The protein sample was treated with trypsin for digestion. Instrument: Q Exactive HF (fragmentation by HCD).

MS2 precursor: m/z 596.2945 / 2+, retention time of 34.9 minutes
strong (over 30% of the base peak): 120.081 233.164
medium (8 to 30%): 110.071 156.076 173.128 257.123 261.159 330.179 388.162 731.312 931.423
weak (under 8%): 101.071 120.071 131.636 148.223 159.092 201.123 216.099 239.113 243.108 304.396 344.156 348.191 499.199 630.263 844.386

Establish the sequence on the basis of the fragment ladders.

The neutral mass of the precursor (m/z 596.2945, 2+) is 1190.574 Da.

With water plus a proton (19.018) as the starting point, the y ladder from the C-terminus reads:
y1 156.076: +137.058 = H
y2 257.123: +101.047 = T
y3 388.162: +131.039 = M
y5 630.263: +242.101 = perhaps N + Q (order unknown)
y6 731.312: +101.049 = T
y7 844.386: +113.074 = L/I
y8 931.423: +87.037 = S
Step from the final y ion to the whole peptide (MH+): 260.16 = perhaps F + L/I (order unknown)

The b-ion series, read from the N-terminus, with a start of 1.007 (one proton):
b2 261.159: +260.152 = perhaps F + L/I (order unknown)
b3 348.191: +87.032 = S

Reading, N- to C-terminus: <gap 260.152>SLT<gap 242.101>MTH (unresolved stretches are given as masses). Read L as L or I.

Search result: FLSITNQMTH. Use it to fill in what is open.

FL weighs 260.152, for the gap of 260.152.
NQ weighs 242.102, for the gap of 242.101.
Whole peptide: calculated 1190.575 Da, measured 1190.574.

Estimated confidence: firm, 99%
Peaks accounted for: {"101.071": "imm(Q)", "110.071": "imm(H)", "120.081": "imm(F)", "156.076": "y1+", "173.128": "internal LS-CO", "201.123": "internal LS", "216.099": "internal TN", "233.164": "a2+", "239.113": "y2-H2O+", "243.108": "internal NQ", "257.123": "y2+", "261.159": "b2+", "330.179": "b3-H2O+", "344.156": "internal TNQ", "348.191": "b3+", "388.162": "y3+", "499.199": "y4-NH3+", "630.263": "y5+", "731.312": "y6+", "844.386": "y7+", "931.423": "y8+"}